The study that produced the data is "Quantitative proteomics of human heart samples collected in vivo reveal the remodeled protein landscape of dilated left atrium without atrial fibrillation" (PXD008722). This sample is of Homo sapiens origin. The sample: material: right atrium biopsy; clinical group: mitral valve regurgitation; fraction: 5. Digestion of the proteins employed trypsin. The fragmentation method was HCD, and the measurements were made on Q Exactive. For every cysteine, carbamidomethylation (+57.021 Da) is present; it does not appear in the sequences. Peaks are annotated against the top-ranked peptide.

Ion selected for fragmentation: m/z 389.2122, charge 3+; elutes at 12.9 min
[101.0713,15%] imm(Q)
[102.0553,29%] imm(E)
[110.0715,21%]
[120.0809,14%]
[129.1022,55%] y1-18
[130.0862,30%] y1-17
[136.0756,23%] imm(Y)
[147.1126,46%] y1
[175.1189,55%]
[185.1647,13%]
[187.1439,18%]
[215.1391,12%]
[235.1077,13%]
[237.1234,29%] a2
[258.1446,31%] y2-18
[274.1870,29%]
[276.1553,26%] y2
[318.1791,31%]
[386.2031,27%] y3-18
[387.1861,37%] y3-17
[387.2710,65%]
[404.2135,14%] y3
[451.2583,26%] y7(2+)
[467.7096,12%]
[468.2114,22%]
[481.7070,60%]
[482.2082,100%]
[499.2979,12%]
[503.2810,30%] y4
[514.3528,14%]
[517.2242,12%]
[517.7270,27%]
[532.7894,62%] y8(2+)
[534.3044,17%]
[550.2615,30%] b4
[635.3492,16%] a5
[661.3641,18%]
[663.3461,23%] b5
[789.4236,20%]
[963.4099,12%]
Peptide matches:
1) TYREIVQEK (99%)
Molecular formula: C51H84N14O17; Calculated mass: 1164.6139 Da; Error: +0.8 ppm; Intensity explained: 48%; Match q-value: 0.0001; Source protein: LIM and calponin homology domains-containing protein 1 (LIMCH1, Q9UPQ0); Taxon: Homo sapiens; Neutral mass: 1164.615 Da